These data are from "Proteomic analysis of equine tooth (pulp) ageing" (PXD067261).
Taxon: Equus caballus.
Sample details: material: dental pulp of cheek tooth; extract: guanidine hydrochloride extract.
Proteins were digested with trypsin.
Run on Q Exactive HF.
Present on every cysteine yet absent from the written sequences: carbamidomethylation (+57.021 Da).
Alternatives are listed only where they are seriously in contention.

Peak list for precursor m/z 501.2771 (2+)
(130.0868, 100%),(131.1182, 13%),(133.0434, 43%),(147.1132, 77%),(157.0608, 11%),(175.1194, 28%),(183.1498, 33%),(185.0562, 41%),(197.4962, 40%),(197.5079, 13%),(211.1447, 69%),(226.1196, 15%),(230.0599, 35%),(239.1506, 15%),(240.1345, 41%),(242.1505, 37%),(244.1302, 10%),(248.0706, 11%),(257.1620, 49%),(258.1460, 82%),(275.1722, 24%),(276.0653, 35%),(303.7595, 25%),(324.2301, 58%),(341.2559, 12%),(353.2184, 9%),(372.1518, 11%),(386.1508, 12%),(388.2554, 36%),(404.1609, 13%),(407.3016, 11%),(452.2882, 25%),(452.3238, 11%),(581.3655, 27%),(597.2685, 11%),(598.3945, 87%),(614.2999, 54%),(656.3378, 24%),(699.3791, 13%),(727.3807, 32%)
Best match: CDKPLLQK
How sure: confident, 99%
Modifications: only the fixed ones | Molecular formula: C43H76N12O13S | Error: +2.1 ppm | Intensity explained: 72% | Bonds covered: 5 of 7 | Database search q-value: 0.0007 | Protein: Albumin (ALB, P35747) | Residues: 302-309 | Organism: Equus caballus | Termini: one end was not made by the enzyme | Residues the ladder does not order: C1-D2, P4-L5
What each peak is: y1-NH3 = 130.09 | a1 = 133.04 | y1 = 147.11 | PL-CO internal = 183.15 | PL internal = 211.14 | LQ internal = 242.15 | DK internal = 244.13 | a2 = 248.07 | y2-H2O = 257.16 | y2-NH3 = 258.15 | y2 = 275.17 | b2 = 276.07 | PLL internal = 324.23 | b3-H2O = 386.15 | y3 = 388.26 | b3 = 404.16 | PLLQ internal = 452.29 | KPLL internal = 452.32 | y5-NH3 = 581.37 | b5-NH3 = 597.27 | y5 = 598.39 | b5 = 614.30 | b6 = 727.38